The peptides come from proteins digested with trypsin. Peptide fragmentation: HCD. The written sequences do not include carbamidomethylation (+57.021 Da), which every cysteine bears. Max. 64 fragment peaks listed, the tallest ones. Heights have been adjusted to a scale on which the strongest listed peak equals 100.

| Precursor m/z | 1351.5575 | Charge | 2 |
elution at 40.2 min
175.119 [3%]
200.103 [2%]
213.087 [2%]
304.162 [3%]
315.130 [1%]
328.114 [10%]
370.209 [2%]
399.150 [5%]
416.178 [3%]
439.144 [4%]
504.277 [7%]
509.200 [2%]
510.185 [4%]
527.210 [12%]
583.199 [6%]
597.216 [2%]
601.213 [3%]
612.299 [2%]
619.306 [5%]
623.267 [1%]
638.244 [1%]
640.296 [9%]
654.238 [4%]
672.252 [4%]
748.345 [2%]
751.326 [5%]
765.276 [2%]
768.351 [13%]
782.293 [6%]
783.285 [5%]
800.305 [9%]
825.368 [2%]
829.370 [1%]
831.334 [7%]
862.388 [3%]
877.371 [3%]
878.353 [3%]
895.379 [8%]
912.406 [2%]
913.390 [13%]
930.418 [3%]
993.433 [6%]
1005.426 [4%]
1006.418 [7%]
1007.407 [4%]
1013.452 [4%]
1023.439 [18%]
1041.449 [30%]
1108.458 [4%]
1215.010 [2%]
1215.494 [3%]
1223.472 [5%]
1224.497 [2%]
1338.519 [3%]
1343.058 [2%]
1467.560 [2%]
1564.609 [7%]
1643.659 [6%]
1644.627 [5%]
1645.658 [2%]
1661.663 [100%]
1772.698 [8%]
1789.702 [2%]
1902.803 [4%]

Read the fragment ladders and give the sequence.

The neutral mass calculated from the precursor m/z 1351.5575 and charge 2+ is 2701.100 Da.

y series (read from the C-terminus; start 19.018, water plus a proton):
y1 175.119: +156.101 = R
y2 304.162: +129.043 = E
y4 504.277: +200.115 = a gap that could be L/I + S, or T + V
y5 619.306: +115.029 = D
y6 748.345: +129.039 = E
y7 862.388: +114.043 = N
y8 993.433: +131.045 = M
y9 1108.458: +115.025 = D
y10 1223.472: +115.014 = D
y11 1338.519: +115.047 = D
y12 1467.560: +129.041 = E
y13 1564.609: +97.049 = P
y14 1661.663: +97.054 = P
y15 1789.702: +128.039 = Q
y16 1902.803: +113.101 = L/I
MH+ - last y ion: 799.30 = a stretch that the mass alone does not identify

Take a proton (1.007) as the start and read the b series from the N-terminus:
b? 601.213: +600.206 = a stretch that the mass alone does not identify
b? 672.252: +71.039 = A
b? 800.305: +128.053 = Q
b? 913.390: +113.085 = L/I
b? 1041.449: +128.059 = Q

Putting the steps together: [600.206 Da]AQLQPPEDDDMNED[200.115 Da]ER. This is not a full sequence. Each L may be isoleucine.

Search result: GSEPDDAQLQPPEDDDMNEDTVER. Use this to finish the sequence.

GSEPDD accounts for the 600.206 gap (calc. 600.203).
TV accounts for the 200.115 gap (calc. 200.116).
Whole peptide: calculated 2701.093 Da, measured 2701.100.

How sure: firm
Assigned peaks: 175.119 (y1+); 200.103 (int. AQ); 213.087 (int. PD); 304.162 (y2+); 315.130 (int. DAQ); 328.114 (int. PDD); 370.209 (int. QLQ); 399.150 (int. PDDA); 504.277 (y4+); 527.210 (int. PDDAQ); 583.199 (b6-H2O+); 601.213 (b6+); 619.306 (y5+); 640.296 (int. PDDAQL); 654.238 (b7-H2O+); 672.252 (b7+); 748.345 (y6+); 782.293 (b8-H2O+); 783.285 (b8-NH3+); 800.305 (b8+); 831.334 (y14++); 862.388 (y7+); 913.390 (b9+); 993.433 (y8+); 1013.452 (a10+); 1023.439 (b10-H2O+); 1041.449 (b10+); 1108.458 (y9+); 1215.010 (y21++); 1223.472 (y10+); 1338.519 (y11+); 1343.058 (p-NH3++); 1467.560 (y12+); 1564.609 (y13+); 1643.659 (y14-H2O+); 1644.627 (y14-NH3+); 1661.663 (y14+); 1772.698 (y15-NH3+); 1789.702 (y15+); 1902.803 (y16+)